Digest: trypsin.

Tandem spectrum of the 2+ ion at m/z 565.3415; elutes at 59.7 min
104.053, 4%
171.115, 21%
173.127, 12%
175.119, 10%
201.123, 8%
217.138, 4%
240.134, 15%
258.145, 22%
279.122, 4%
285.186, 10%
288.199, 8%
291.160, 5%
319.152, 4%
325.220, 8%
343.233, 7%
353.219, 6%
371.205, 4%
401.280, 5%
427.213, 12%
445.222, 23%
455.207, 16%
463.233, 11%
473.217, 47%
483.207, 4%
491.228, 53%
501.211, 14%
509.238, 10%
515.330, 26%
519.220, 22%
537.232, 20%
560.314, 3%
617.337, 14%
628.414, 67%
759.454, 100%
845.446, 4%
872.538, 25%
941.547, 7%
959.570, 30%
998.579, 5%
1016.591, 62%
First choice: LGSLMLNILR
Assignment confidence: 0.99
Alternative assignments: n/a
Modifications: none; Mass error: -0.4 ppm; Intensity explained: 58%; Cleavages seen: 8 of 9; Precursor neutral mass: 1128.668 Da; Order not shown by the fragments: N7-I8
Peak annotations:
104.053, 4% [immonium M]
171.115, 21% [b2]
173.127, 12% [internal-SL-CO]
175.119, 10% [y1]
201.123, 8% [internal-SL]
217.138, 4% [unknown]
240.134, 15% [b3-H2O]
258.145, 22% [b3]
279.122, 4% [unknown]
285.186, 10% [unknown]
288.199, 8% [y2]
291.160, 5% [unknown]
319.152, 4% [unknown]
325.220, 8% [unknown]
343.233, 7% [unknown]
353.219, 6% [b4-H2O]
371.205, 4% [unknown]
401.280, 5% [unknown]
427.213, 12% [unknown]
445.222, 23% [unknown]
455.207, 16% [unknown]
463.233, 11% [unknown]
473.217, 47% [unknown]
483.207, 4% [unknown]
491.228, 53% [unknown]
501.211, 14% [unknown]
509.238, 10% [unknown]
515.330, 26% [y4]
519.220, 22% [unknown]
537.232, 20% [unknown]
560.314, 3% [unknown]
617.337, 14% [unknown]
628.414, 67% [y5]
759.454, 100% [y6]
845.446, 4% [unknown]
872.538, 25% [y7]
941.547, 7% [unknown]
959.570, 30% [y8]
998.579, 5% [y9-H2O]
1016.591, 62% [y9]